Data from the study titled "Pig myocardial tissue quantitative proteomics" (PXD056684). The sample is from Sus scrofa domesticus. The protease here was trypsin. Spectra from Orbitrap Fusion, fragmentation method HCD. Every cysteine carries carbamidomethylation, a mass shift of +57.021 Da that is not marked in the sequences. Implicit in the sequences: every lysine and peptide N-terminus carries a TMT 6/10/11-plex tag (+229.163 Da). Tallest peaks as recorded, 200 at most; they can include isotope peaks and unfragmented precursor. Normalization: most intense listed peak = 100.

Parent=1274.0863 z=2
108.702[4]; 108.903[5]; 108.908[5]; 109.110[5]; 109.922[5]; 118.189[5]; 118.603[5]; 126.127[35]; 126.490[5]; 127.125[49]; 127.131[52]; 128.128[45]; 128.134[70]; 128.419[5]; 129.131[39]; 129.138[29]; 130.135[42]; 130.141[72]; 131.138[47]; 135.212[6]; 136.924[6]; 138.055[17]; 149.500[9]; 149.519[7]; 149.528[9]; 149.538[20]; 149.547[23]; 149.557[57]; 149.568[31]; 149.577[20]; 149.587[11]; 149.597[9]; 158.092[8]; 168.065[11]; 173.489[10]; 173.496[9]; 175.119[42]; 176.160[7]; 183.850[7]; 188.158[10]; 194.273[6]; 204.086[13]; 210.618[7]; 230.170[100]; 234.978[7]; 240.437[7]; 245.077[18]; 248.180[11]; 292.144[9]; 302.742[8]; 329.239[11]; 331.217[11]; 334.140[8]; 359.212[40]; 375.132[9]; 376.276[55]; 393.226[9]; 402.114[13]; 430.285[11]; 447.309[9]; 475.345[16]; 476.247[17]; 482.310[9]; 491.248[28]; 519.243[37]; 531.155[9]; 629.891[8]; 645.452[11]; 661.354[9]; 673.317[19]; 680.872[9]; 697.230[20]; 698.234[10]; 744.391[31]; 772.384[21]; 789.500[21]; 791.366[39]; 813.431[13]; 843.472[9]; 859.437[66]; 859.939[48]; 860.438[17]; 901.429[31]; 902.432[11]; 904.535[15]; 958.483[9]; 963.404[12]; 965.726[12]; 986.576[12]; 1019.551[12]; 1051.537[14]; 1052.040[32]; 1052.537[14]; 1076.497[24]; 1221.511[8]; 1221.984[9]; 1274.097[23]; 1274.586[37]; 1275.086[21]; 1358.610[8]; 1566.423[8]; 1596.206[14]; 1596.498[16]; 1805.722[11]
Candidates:
1. ECPGVEPVCVDLGDWEATER	99%
Mass error: -1.6 ppm | Matched intensity: 47% | Bonds covered: 10 of 19 | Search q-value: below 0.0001 | Measured neutral mass: 2546.158 Da | Stretches of unproven order: P3-G4, P7-D11, G13-D14, W15-E16, A17-E19
Annotation:
175.119,y1
476.247,y4
791.366,y6
963.404,y8
1076.497,y9
359.212,b1
519.243,b2
673.317,b4
772.384,b5
901.429,b6
158.092,y1-NH3
331.217,a1
491.248,a2
744.391,a5
375.132,int(CVD)
230.170,intact tag
126.127,tag reporter
127.125,tag reporter
127.131,tag reporter
128.128,tag reporter
128.134,tag reporter
129.131,tag reporter
129.138,tag reporter
130.135,tag reporter
130.141,tag reporter
131.138,tag reporter
902.432,b6 M+1